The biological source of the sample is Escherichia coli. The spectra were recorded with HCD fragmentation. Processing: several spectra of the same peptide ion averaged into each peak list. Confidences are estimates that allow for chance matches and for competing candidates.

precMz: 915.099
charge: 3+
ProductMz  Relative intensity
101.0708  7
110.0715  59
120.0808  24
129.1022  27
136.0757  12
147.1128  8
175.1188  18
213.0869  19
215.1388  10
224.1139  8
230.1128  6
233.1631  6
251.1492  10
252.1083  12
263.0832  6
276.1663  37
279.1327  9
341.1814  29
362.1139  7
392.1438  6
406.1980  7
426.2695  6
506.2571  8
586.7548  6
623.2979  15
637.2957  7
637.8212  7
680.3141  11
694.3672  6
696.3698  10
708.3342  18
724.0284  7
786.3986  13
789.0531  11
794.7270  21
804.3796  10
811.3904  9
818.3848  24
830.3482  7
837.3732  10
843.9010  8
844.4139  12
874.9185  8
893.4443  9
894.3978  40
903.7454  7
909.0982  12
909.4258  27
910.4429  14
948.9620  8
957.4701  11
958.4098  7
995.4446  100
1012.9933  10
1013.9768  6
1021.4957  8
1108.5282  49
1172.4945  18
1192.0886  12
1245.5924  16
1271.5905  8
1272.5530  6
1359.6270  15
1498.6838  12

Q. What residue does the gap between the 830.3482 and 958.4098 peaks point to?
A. Subtraction gives 128.0616, which matches the residue mass of glutamine (Q) (128.0586).

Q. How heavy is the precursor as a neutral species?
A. 2742.275 Da [(m/z − 1.00728) × 3].

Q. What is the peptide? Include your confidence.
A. {"C[+39.9949]FAPDKQQVDVINHLTGEAMTETR": "confident"}

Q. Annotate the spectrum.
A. y9 (995.4446), H immonium (110.0715), y10 (1108.5282), y8 (894.3978), y2 (276.1663), int. PDK (341.1814), p-17^3+ (909.4258), F immonium (120.0808), b14^2+ (818.3848), y21^3+ (794.7270), int. PD (213.0869), y1 (175.1188), y6 (708.3342), b10 (1172.4945), y11 (1245.5924), y12 (1359.6270), y11^2+ (623.2979), y14^2+ (786.3986), y15^2+ 13C (844.4139), int. NH (252.1083), b13 (1498.6838), p-18^3+ (909.0982), y12^2+ (680.3141), y17^2+ (957.4701), y7 (837.3732), y18-17^2+ (1012.9933), int. HL (251.1492), int. PDKQQV (696.3698), int. LT (215.1388), y16^2+ (893.4443), y4 (506.2571), y17-17^2+ (948.9620), int. NH-28 (224.1139), b15^2+ (874.9185), y18^2+ (1021.4957), y15^2+ (843.9010), b3 (362.1139), y5 (637.2957), Q immonium (101.0708), b8 (958.4098), b7 (830.3482), a2 (263.0832), b10^2+ (586.7548)